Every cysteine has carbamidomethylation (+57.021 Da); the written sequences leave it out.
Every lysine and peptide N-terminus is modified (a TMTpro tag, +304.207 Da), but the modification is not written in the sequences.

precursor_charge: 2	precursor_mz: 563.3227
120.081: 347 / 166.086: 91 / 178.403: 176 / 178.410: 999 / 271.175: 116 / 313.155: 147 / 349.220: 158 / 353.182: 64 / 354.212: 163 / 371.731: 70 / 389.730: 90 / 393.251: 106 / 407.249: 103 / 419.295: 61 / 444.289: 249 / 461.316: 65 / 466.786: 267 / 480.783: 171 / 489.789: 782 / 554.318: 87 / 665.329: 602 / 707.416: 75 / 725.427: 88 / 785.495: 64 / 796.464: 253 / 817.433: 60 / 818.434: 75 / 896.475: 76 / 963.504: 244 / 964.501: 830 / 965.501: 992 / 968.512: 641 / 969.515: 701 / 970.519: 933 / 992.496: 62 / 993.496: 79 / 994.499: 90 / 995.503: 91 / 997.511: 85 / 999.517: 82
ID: RPPSAFF [fairly confident, 90%]
Modified residues: only the fixed ones
Calculated monoisotopic mass: 1124.6303 Da
Mass error: +0.5 ppm
Share of listed intensity explained: 19%
Backbone bonds with an ion: 4 of 6
Observed mass: 1124.631 Da
Order not fixed by the main ion series: P2-S4
Peak assignments: 120.081 -> imm F; 166.086 -> y1; 313.155 -> y2; 371.731 -> b4²⁺; 407.249 -> b5²⁺; 461.316 -> b1; 480.783 -> b6²⁺; 554.318 -> precursor-H2O²⁺; 665.329 -> y6; 725.427 -> b4-NH3; 796.464 -> b5-NH3

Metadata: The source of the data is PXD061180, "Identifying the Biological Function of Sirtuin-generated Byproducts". Sampled organism(s): Homo sapiens. Experimental condition: strain: HCT116; material: cell lysate; extract: soluble fraction after 48-58 °C heat gradient; multiplexed treatments: water control, O-acetyl-ADP-ribose, ADP-ribose, nicotinamide, NAD, AMP (1 mM each). Protease for the digest: trypsin. MS instrument: Orbitrap Fusion Lumos | fragmentation: HCD.